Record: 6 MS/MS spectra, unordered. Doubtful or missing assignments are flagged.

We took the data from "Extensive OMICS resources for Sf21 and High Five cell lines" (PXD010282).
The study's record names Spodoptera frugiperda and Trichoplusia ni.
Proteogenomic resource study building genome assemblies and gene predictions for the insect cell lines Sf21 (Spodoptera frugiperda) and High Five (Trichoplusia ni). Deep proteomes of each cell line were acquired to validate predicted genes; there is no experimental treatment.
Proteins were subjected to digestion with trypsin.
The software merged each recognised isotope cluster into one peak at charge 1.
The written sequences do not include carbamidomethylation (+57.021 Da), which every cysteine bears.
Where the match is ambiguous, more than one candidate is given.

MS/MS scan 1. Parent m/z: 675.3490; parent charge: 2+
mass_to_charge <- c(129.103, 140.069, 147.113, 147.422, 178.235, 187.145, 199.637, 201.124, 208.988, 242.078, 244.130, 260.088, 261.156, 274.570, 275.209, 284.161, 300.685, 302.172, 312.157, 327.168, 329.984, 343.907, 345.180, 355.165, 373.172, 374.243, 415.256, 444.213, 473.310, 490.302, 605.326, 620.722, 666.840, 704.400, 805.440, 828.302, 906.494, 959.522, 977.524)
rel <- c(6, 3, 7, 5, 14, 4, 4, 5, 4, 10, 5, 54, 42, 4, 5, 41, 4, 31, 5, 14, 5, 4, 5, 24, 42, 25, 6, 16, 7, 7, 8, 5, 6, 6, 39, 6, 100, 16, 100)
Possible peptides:
1. (carb)-DTLATTVDNTKK - good
Monoisotopic mass: 1348.6834 Da; Error: +0.0 ppm
Assigned peaks:
m/z 129.103: y1-H2O
m/z 147.113: y1
m/z 201.124: int. TV
m/z 242.078: b2-H2O
m/z 260.088: b2
m/z 275.209: y2
m/z 284.161: int. TTV-H2O
m/z 302.172: int. TTV
m/z 345.180: a3
m/z 355.165: b3-H2O
m/z 373.172: b3
m/z 444.213: b4
m/z 490.302: y4
m/z 605.326: y5
m/z 666.840: prec-NH3²⁺
m/z 704.400: y6
m/z 805.440: y7
m/z 906.494: y8
m/z 959.522: y9-H2O
m/z 977.524: y9

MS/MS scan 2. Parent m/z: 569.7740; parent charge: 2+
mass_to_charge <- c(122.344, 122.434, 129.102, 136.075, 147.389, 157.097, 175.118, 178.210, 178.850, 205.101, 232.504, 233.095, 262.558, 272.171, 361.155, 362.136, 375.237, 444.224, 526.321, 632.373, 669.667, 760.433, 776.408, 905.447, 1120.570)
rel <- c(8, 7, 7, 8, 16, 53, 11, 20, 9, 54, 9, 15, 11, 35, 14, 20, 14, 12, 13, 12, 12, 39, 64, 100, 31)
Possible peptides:
1. TMEYTHISR isolated at M+1 - good
Monoisotopic mass: 1136.5284 Da
Assigned peaks:
m/z 136.075: imm(Y)
m/z 175.118: y1
m/z 205.101: a2
m/z 233.095: b2
m/z 362.136: b3
m/z 375.237: y3
m/z 444.224: y7-H2O²⁺
m/z 776.408: y6
m/z 905.447: y7

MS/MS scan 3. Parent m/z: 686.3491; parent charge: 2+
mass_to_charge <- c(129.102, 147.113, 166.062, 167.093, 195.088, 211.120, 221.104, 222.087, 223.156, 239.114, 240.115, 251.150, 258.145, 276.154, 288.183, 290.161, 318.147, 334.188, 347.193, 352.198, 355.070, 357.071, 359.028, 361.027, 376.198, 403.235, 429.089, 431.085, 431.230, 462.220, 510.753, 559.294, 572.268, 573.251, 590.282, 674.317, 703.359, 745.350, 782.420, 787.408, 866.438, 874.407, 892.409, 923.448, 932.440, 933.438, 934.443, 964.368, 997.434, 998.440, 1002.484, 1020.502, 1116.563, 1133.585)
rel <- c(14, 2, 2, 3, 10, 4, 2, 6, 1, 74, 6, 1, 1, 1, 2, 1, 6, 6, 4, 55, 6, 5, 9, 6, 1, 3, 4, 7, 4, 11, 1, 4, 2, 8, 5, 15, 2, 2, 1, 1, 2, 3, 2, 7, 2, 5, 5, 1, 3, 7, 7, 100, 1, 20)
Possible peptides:
1. THLPGYIQN(deam)AEK - firm
Monoisotopic mass: 1370.6830 Da; Error: +0.4 ppm
Assigned peaks:
m/z 129.102: y1-H2O
m/z 147.113: y1
m/z 211.120: a2
m/z 221.104: b2-H2O
m/z 223.156: int. HL-CO
m/z 239.114: b2
m/z 251.150: int. HL
m/z 258.145: y2-H2O
m/z 276.154: y2
m/z 318.147: int. PGY
m/z 334.188: b3-H2O
m/z 347.193: y3
m/z 352.198: b3
m/z 431.230: int. LPGY
m/z 462.220: y4
m/z 510.753: y9²⁺
m/z 572.268: y5-H2O
m/z 573.251: y5-NH3
m/z 590.282: y5
m/z 674.317: int. PGYIQN(deam)
m/z 703.359: y6
m/z 782.420: b7
m/z 923.448: y8
m/z 1002.484: y9-H2O
m/z 1020.502: y9
m/z 1116.563: y10-NH3
m/z 1133.585: y10

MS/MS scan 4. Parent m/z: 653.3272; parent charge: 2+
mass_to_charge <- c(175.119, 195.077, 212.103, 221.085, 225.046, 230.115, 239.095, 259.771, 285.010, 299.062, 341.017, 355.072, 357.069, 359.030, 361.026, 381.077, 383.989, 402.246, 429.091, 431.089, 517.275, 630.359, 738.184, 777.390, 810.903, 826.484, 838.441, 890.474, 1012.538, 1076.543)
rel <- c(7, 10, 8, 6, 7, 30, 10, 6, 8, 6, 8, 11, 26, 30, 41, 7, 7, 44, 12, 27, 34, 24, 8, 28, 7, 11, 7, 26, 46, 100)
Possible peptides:
1. TQGEIM(ox)IN(deam)NIR - good
Monoisotopic mass: 1304.6395 Da; Error: +0.3 ppm
Assigned peaks:
m/z 175.119: y1
m/z 212.103: b2-H2O
m/z 230.115: b2
m/z 402.246: y3
m/z 517.275: y4
m/z 630.359: y5
m/z 777.390: y6
m/z 826.484: y7-CH4SO
m/z 890.474: y7
m/z 1012.538: y9-CH4SO
m/z 1076.543: y9

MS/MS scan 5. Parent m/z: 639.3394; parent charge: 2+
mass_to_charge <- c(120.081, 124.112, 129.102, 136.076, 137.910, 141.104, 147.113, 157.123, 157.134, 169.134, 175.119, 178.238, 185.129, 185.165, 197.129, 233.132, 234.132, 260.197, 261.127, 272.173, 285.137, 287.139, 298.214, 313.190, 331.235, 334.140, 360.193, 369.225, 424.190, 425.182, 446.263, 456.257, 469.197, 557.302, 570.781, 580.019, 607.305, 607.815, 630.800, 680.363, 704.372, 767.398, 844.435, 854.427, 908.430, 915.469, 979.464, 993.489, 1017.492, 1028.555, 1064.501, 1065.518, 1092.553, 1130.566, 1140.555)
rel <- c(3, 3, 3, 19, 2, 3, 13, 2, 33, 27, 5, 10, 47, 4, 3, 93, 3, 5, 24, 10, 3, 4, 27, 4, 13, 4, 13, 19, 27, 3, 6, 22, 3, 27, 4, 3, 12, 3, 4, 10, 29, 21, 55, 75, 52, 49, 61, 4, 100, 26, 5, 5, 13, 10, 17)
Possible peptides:
1. ALLAGM(ox)FTSPPR isolated at M+1 - firm
Monoisotopic mass: 1275.6645 Da
Assigned peaks:
m/z 120.081: imm(F)
m/z 157.134: a2
m/z 175.119: y1
m/z 185.129: b2
m/z 272.173: y2
m/z 298.214: b3
m/z 369.225: y3
m/z 456.257: y4
m/z 557.302: y5
m/z 704.372: y6
m/z 844.435: y8-CH4SO
m/z 908.430: y8
m/z 915.469: y9-CH4SO
m/z 979.464: y9
m/z 1028.555: y10-CH4SO
m/z 1092.553: y10

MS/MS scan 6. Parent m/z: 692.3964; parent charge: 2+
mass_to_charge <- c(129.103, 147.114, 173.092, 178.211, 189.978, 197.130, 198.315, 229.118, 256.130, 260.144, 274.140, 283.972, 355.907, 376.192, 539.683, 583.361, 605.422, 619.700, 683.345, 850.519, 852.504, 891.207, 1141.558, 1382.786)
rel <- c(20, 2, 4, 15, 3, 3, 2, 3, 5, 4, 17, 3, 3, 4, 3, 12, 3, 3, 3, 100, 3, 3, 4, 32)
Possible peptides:
1. TATMKPGIPLPTR isolated at M+1 - fair
Assigned peaks:
m/z 173.092: b2
m/z 256.130: b3-H2O
m/z 260.144: int. MK
m/z 274.140: b3
m/z 583.361: y5
m/z 850.519: y8
m/z 1382.786: prec